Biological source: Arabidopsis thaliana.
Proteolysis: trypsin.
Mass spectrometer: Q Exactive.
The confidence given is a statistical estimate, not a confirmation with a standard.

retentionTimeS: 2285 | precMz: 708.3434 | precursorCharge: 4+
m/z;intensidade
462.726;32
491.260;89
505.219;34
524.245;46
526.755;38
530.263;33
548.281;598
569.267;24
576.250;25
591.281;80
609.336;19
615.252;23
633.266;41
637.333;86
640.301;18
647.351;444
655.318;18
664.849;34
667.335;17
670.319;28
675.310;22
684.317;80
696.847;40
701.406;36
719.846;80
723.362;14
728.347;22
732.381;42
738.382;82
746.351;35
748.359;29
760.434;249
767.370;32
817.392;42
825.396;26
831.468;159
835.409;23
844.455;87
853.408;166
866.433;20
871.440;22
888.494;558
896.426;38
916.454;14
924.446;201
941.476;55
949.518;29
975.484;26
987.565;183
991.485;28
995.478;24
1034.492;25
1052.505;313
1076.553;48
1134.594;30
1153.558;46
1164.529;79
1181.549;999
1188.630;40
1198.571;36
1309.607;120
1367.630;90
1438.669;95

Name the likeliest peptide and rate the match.
DAVTHLTDAQEWAGGGSM[Oxidation]VGALVGSTQR
P(correct): 99%

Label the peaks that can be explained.
462.73 = b9^2; 491.26 = y4; 524.25 = b5; 526.76 = b10^2; 530.26 = y5-H2O; 548.28 = y5; 591.28 = b11^2; 609.34 = a6; 637.33 = b6; 647.35 = y6; 664.85 = y15-CH4SO^2; 675.31 = b12-H2O^2; 684.32 = b12^2; 696.85 = y15^2; 719.85 = b13^2; 723.36 = y16-H2O^2; 738.38 = b7; 760.43 = y7; 831.47 = y8; 835.41 = b8-H2O; 853.41 = b8; 888.49 = y9; 924.45 = b9; 987.57 = y10; 1034.49 = b10-H2O; 1052.51 = b10; 1134.59 = y11; 1153.56 = a11; 1164.53 = b11-NH3; 1181.55 = b11; 1367.63 = b12; 1438.67 = b13